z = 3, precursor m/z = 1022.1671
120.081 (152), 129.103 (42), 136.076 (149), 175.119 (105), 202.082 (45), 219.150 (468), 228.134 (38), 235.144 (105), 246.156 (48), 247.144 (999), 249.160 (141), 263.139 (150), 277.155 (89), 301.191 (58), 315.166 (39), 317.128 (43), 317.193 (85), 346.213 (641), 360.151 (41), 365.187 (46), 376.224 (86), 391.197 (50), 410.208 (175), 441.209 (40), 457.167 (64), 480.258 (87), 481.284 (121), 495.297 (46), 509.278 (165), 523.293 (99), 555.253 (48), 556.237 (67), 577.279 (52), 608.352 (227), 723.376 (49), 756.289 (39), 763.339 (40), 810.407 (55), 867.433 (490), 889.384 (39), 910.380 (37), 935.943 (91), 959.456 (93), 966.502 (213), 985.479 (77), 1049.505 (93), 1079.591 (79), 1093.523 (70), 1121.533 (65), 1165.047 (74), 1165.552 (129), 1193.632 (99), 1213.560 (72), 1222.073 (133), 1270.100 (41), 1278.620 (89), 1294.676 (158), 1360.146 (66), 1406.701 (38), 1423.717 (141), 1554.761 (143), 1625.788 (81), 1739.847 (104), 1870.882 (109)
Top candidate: VFVYINSGSGAVMNAMETNLVGSDKYAAR (99%)
Formula: C133H210N36O43S2 | Precursor mass error: +0.0 ppm | Backbone bonds with an ion: 25 of 28 | Protein's organism: Homo sapiens | Stretches of unproven order: V1-F2, G8-S9, G10-A11
Explained peaks:
ion	m/z
imm F	120.08
imm Y	136.08
y1	175.12
internal-NS	202.08
a2	219.15
internal-IN	228.13
internal-VY-CO	235.14
y2	246.16
b2	247.14
internal-YI-CO	249.16
internal-VY	263.14
internal-YI	277.16
internal-INS	315.17
internal-MNA	317.13
y3	317.19
b3	346.21
internal-VYI	376.22
internal-YIN	391.20
internal-FVY	410.21
y4	480.26
a4	481.28
b4	509.28
internal-FVYI	523.29
y5	608.35
y6	723.38
y7	810.41
y8	867.43
y17 2+	935.94
y9	966.50
y18 2+	985.48
y20 2+	1049.51
y10	1079.59
y22 2+	1121.53
y23 2+	1165.05
y23 2+ isotope	1165.55
y11	1193.63
y24-NH3 2+	1213.56
y24 2+	1222.07
y25-NH3 2+	1270.10
y25 2+	1278.62
y12	1294.68
y26 2+	1360.15
y13-NH3	1406.70
y13	1423.72
y14	1554.76
y15	1625.79
y16	1739.85
y17	1870.88

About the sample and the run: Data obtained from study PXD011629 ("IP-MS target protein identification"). Recorded for this sample: material: SDS-PAGE gel band of immunoprecipitate; treatment: immunoprecipitation with monoclonal antibody; extract: antibody pull-down, in-gel digest. enzyme=trypsin. The peptide ions were fragmented by HCD.